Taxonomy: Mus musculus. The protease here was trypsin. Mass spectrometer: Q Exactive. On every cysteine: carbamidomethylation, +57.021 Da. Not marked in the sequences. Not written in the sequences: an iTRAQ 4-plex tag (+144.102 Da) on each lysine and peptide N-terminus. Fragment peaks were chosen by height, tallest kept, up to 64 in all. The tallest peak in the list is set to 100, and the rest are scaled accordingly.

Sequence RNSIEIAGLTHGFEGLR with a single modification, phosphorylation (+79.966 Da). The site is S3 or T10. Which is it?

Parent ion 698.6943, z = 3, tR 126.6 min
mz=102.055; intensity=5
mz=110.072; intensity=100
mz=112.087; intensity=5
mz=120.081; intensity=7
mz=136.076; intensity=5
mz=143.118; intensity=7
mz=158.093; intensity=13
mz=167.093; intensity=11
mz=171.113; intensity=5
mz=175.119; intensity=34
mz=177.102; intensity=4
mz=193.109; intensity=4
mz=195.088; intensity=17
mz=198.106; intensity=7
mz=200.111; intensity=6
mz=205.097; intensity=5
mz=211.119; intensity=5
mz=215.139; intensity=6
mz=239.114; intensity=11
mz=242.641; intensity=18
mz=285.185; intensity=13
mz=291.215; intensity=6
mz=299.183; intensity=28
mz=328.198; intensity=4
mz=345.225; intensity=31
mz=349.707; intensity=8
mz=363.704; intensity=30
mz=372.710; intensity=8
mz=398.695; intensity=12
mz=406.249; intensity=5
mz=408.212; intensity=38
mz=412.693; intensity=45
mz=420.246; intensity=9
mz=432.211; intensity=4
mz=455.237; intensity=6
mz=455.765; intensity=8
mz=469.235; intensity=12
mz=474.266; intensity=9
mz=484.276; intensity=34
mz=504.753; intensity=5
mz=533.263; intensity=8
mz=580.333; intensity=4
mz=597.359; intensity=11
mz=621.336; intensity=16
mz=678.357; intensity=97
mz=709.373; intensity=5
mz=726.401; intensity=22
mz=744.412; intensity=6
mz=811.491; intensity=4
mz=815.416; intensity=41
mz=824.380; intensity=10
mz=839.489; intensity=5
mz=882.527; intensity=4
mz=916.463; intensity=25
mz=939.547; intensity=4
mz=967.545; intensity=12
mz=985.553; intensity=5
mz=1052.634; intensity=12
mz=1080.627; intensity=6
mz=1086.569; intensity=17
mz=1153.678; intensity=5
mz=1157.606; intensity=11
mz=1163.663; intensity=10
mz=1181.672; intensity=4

Modification at S3 explains b5++ at 412.693, y8 at 916.463 and y10 at 1086.569; modification at T10 does not. The site is S3, that is, RNS[+79.9663]IEIAGLTHGFEGLR.

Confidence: 99%
Interpreted peaks: [(175.119, "y1"), (345.225, "y3"), (474.266, "y4"), (621.336, "y5"), (678.357, "y6"), (815.416, "y7"), (408.212, "y7++"), (916.463, "y8"), (1086.569, "y10"), (1157.606, "y11"), (824.380, "b5"), (412.693, "b5++"), (469.235, "b6++"), (504.753, "b7++"), (533.263, "b8++"), (158.093, "y1-NH3"), (328.198, "y3-NH3"), (484.276, "b3-H3PO4"), (242.641, "b3-H3PO4++"), (597.359, "b4-H3PO4"), (299.183, "b4-H3PO4++"), (726.401, "b5-H3PO4"), (363.704, "b5-H3PO4++"), (839.489, "b6-H3PO4"), (420.246, "b6-H3PO4++"), (455.765, "b7-H3PO4++"), (967.545, "b8-H3PO4"), (1080.627, "b9-H3PO4"), (1181.672, "b10-H3PO4"), (143.118, "internal GL-CO"), (167.093, "internal HG-CO"), (171.113, "internal GL"), (177.102, "internal GF-CO"), (195.088, "internal HG"), (205.097, "internal GF"), (211.119, "internal TH-CO"), (215.139, "internal LT"), (239.114, "internal TH"), (102.055, "E immonium"), (110.072, "H immonium"), (112.087, "R-NH3 immonium"), (120.081, "F immonium")]